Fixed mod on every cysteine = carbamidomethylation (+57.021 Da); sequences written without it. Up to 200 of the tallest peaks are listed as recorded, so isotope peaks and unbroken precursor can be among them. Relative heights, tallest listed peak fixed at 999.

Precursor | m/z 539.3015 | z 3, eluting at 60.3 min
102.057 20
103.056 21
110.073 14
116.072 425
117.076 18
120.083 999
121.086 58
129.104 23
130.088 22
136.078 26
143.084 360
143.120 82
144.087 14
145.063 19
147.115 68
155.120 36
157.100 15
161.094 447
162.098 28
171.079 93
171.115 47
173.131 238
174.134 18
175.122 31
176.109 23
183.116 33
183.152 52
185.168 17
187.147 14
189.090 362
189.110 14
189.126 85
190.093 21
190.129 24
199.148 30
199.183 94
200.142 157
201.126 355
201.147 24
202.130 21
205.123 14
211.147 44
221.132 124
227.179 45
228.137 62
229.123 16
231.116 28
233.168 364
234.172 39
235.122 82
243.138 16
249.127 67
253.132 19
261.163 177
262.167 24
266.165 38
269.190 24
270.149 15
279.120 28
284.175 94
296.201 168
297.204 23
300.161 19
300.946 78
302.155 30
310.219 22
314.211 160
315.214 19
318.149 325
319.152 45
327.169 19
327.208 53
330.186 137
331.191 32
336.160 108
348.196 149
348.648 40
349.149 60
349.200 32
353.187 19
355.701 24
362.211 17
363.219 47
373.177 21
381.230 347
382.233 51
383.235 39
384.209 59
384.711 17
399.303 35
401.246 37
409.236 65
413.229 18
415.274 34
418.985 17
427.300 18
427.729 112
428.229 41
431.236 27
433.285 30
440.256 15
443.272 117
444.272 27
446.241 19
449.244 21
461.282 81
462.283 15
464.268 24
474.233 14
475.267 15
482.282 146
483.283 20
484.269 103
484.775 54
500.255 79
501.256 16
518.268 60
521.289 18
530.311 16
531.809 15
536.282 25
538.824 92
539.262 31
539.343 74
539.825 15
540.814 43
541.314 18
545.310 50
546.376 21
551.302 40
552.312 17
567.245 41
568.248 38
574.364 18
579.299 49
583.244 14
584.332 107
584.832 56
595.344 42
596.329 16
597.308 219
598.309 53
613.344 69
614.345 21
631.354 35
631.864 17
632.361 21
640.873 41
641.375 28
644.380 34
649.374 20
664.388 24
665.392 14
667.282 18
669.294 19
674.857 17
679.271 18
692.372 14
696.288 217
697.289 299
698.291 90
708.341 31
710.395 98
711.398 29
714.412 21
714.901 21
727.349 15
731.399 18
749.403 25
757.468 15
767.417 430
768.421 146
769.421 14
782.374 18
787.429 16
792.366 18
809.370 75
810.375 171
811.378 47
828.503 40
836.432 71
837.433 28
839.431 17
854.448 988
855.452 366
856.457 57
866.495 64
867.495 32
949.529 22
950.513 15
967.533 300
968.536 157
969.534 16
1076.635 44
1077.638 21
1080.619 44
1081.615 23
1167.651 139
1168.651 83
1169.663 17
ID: STFLSLISGLDTPHK (confidence 99%)
Molecular formula: C73H118N18O23 | Calculated mass: 1614.8617 Da | Explained intensity: 69% | Backbone bonds with an ion: 13 of 14 | Organism: Brochothrix thermosphacta
Fragment annotation: 147.115: y1 | 284.175: y2 | 381.230: y3 | 482.282: y4 | 597.308: y5 | 710.395: y6 | 355.701: y6++ | 767.417: y7 | 384.209: y7++ | 854.448: y8 | 427.729: y8++ | 967.533: y9 | 484.269: y9++ | 1080.619: y10 | 1167.651: y11 | 584.332: y11++ | 640.873: y12++ | 714.412: y13++ | 189.090: b2 | 336.160: b3 | 449.244: b4 | 536.282: b5 | 129.104: y1-H2O | 130.088: y1-NH3 | 266.165: y2-H2O | 363.219: y3-H2O | 464.268: y4-H2O | 579.299: y5-H2O | 749.403: y7-H2O | 836.432: y8-H2O | 949.529: y9-H2O | 950.513: y9-NH3 | 475.267: y9-H2O++ | 531.809: y10-H2O++ | 631.864: y12-H2O++ | 171.079: b2-H2O | 318.149: b3-H2O | 431.236: b4-H2O | 518.268: b5-H2O | 631.354: b6-H2O | 161.094: a2 | 143.120: internal-GL-CO | 145.063: internal-SG | 171.115: internal-GL | 173.131: internal-LS-CO | 183.116: internal-LS-H2O | 199.183: internal-LI-CO | 201.126: internal-LS | 221.132: internal-TF-CO | 227.179: internal-LI | 229.123: internal-LD | 231.116: internal-TF-H2O | 233.168: internal-FL-CO | 235.122: internal-PH | 249.127: internal-TF | 261.163: internal-FL | 296.201: internal-LSL-H2O | 314.211: internal-LSL | 330.186: internal-FLS-H2O | 348.196: internal-FLS | 362.211: internal-TFL | 373.177: internal-SGLD | 401.246: internal-SLIS | 427.300: internal-LSLI | 461.282: internal-FLSL | 110.073: H immonium | 120.083: F immonium | 121.086: F immonium isotope | 162.098: a2 isotope | 174.134: internal-LS-CO isotope | 190.093: b2 isotope | 202.130: internal-LS isotope | 234.172: internal-FL-CO isotope | 262.167: internal-FL isotope | 297.204: internal-LSL-H2O isotope | 315.214: internal-LSL isotope | 319.152: b3-H2O isotope | 331.191: internal-FLS-H2O isotope | 349.200: internal-FLS isotope | 382.233: y3 isotope | 384.711: y7++ isotope | 428.229: y8++ isotope | 462.283: internal-FLSL isotope | 483.283: y4 isotope | 484.775: y9++ isotope | 584.832: y11++ isotope | 598.309: y5 isotope | 632.361: y12-H2O++ isotope | 641.375: y12++ isotope | 711.398: y6 isotope | 768.421: y7 isotope | 769.421: y7 2nd isotope | 837.433: y8-H2O isotope | 855.452: y8 isotope | 856.457: y8 2nd isotope | 968.536: y9 isotope | 969.534: y9 2nd isotope | 1081.615: y10 isotope | 1168.651: y11 isotope | 1169.663: y11 2nd isotope

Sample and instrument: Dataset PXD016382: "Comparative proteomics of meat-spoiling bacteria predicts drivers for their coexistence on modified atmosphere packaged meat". The sample: material: bacterial cells; medium: meat simulation medium; time: exponential growth phase. Digestion protease: trypsin. The mass spectrometer used was Q Exactive HF-X, with HCD as the fragmentation method.